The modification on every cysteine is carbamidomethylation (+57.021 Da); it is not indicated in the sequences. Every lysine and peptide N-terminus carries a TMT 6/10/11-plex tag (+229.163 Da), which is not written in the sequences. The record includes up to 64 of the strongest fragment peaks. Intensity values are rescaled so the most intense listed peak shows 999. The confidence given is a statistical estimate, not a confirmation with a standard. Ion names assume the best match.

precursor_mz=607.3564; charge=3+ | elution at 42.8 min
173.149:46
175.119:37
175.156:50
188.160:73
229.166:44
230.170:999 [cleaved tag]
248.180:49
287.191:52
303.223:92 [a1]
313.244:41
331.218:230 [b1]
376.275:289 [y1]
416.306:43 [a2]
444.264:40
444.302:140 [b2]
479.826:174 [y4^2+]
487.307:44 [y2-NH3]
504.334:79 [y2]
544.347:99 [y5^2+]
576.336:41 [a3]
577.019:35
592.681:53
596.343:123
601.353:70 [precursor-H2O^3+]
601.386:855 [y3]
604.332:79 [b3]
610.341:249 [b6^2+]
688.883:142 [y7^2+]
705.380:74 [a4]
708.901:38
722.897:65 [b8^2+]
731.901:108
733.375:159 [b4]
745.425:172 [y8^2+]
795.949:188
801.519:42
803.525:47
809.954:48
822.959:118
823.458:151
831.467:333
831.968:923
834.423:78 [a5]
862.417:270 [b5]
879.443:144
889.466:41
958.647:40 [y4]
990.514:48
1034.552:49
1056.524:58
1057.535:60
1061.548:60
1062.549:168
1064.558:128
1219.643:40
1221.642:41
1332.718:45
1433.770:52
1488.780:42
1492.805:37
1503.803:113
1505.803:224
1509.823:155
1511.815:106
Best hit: TLCEEKPQK (confidence 0.99)
PTMs: only the fixed ones; Elemental formula: C71[13C]12H141N16[15N]3O23S; Mass error: -0.5 ppm; Cleavages seen: 8 of 8; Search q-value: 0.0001; From protein: Ly6/PLAUR domain-containing protein 8 (Lypd8, Q9D7S0); Location: 130-138; Species: Mus musculus; Neutral mass: 1819.047 Da

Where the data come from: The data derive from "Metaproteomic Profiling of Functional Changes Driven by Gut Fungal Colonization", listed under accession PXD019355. Source organism: Mus musculus. Conditions of this sample: material: jejunal tissue. enzyme=trypsin. Spectra were acquired by HCD fragmentation; the instrument was Orbitrap Fusion Lumos.